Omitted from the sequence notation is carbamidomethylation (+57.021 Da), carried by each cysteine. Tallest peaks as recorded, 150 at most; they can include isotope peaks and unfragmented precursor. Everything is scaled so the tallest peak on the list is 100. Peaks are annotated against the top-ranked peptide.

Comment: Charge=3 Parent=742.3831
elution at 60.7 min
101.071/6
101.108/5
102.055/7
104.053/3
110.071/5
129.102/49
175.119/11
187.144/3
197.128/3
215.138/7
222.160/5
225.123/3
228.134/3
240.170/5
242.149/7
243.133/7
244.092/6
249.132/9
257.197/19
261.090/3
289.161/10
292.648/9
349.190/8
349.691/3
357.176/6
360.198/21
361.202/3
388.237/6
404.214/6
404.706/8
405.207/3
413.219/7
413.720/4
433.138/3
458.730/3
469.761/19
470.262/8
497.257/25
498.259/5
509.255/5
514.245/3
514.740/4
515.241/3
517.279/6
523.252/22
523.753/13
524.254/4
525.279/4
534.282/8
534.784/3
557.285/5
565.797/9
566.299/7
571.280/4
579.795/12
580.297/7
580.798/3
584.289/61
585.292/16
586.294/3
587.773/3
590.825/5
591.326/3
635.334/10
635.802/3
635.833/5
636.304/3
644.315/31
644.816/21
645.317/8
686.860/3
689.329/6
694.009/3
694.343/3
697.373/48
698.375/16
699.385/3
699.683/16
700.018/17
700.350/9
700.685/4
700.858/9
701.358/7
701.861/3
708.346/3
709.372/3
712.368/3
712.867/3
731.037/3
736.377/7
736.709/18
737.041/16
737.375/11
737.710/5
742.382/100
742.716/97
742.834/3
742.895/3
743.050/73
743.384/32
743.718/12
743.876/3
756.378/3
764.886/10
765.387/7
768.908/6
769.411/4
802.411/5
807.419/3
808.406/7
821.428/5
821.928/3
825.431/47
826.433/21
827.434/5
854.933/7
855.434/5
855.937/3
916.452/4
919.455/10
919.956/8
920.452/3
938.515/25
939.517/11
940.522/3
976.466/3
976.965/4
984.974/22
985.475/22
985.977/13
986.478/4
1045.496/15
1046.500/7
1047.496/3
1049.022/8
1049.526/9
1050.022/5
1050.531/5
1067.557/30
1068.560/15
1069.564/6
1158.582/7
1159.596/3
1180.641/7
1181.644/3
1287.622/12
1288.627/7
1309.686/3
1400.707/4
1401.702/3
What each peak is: 101.071 imm. Q; 101.108 a_1; 102.055 imm. E; 104.053 imm. M; 110.071 imm. H; 129.102 b_2²⁺; 175.119 y_1; 215.138 internal EI-CO; 225.123 internal EI-H2O; 228.134 internal LN; 240.170 b_2-NH3; 242.149 internal IQ; 243.133 internal EI; 244.092 internal NE; 249.132 y_4²⁺; 257.197 b_2; 261.090 internal ME; 289.161 y_2; 292.648 y_5²⁺; 349.190 y_6²⁺; 349.691 y_6²⁺ 13C; 357.176 internal LNE; 360.198 y_3; 361.202 y_3 13C; 388.237 b_3; 404.214 y_7-H2O²⁺; 404.706 y_7-NH3²⁺; 405.207 y_7-NH3²⁺ 13C; 413.219 y_7²⁺; 413.720 y_7²⁺ 13C; 433.138 internal MEGD; 458.730 b_8²⁺; 469.761 y_8²⁺; 470.262 internal LNEI; 497.257 y_4; 498.259 y_4 13C; 514.245 b_9-H2O²⁺; 514.740 b_9-NH3²⁺; 515.241 b_9-NH3²⁺ 13C; 517.279 b_4; 523.252 b_9²⁺; 523.753 b_9²⁺ 13C; 524.254 b_9²⁺ 13C2; 525.279 y_9-H2O²⁺; 534.282 y_9²⁺; 534.784 y_9²⁺ 13C; 571.280 b_10-NH3²⁺; 579.795 b_10²⁺; 580.297 b_10²⁺ 13C; 580.798 b_10²⁺ 13C2; 584.289 y_5; 585.292 y_5 13C; 586.294 y_5 13C2; 590.825 y_10²⁺; 591.326 y_10²⁺ 13C; 635.802 b_11-NH3²⁺; 636.304 b_11-NH3²⁺ 13C; 644.315 b_11²⁺; 644.816 b_11²⁺ 13C; 645.317 b_11²⁺ 13C2; 689.329 b_6; 697.373 y_6; 698.375 y_6 13C; 699.385 y_6 13C2; 699.683 y_18³⁺; 700.018 y_18³⁺ 13C; 700.350 y_18³⁺ 13C2; 700.685 y_18³⁺ 13C3; 700.858 b_12²⁺; 701.358 b_12²⁺ 13C; 701.861 b_12²⁺ 13C2; 712.368 y_12²⁺; 712.867 y_12²⁺ 13C; 736.377 precursor-H2O³⁺; 736.709 precursor-NH3³⁺; 737.041 precursor-NH3³⁺ 13C; 737.375 precursor-NH3³⁺ 13C2; 737.710 precursor-NH3³⁺ 13C3; 742.382 precursor³⁺; 742.716 precursor³⁺ 13C; 743.050 precursor³⁺ 13C2; 743.384 precursor³⁺ 13C3; 756.378 b_13-NH3²⁺; 764.886 b_13²⁺; 765.387 b_13²⁺ 13C; 768.908 y_13²⁺; 769.411 y_13²⁺ 13C; 802.411 b_7; 807.419 y_7-H2O; 808.406 y_7-NH3; 821.428 b_14²⁺; 821.928 b_14²⁺ 13C; 825.431 y_7; 826.433 y_7 13C; 827.434 y_7 13C2; 854.933 y_15²⁺; 855.434 y_15²⁺ 13C; 855.937 y_15²⁺ 13C2; 916.452 b_8; 919.455 y_16²⁺; 919.956 y_16²⁺ 13C; 920.452 y_16²⁺ 13C2; 938.515 y_8; 939.517 y_8 13C; 940.522 y_8 13C2; 976.466 y_17-NH3²⁺; 976.965 y_17-NH3²⁺ 13C; 984.974 y_17²⁺; 985.475 y_17²⁺ 13C; 985.977 y_17²⁺ 13C2; 986.478 y_17²⁺ 13C3; 1045.496 b_9; 1046.500 b_9 13C; 1047.496 b_9 13C2; 1049.022 y_18²⁺; 1049.526 y_18²⁺ 13C; 1050.022 y_18²⁺ 13C2; 1050.531 y_18²⁺ 13C3; 1067.557 y_9; 1068.560 y_9 13C; 1069.564 y_9 13C2; 1158.582 b_10; 1180.641 y_10; 1181.644 y_10 13C; 1287.622 b_11; 1288.627 b_11 13C; 1309.686 y_11; 1400.707 b_12; 1401.702 b_12 13C
Leading candidate: KKMEGDLNEIEIQLSHANR
Estimated confidence: 99%
Molecular formula: C93H157N29O32S
Theoretical neutral mass: 2224.1270 Da
Share of listed intensity explained: 94%
Species: Homo sapiens
Neutral mass: 2224.127 Da
Residues the ladder does not order: G5-D6

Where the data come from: The sample is from Homo sapiens. Proteins were subjected to digestion with trypsin. For these spectra the fragmentation method was HCD.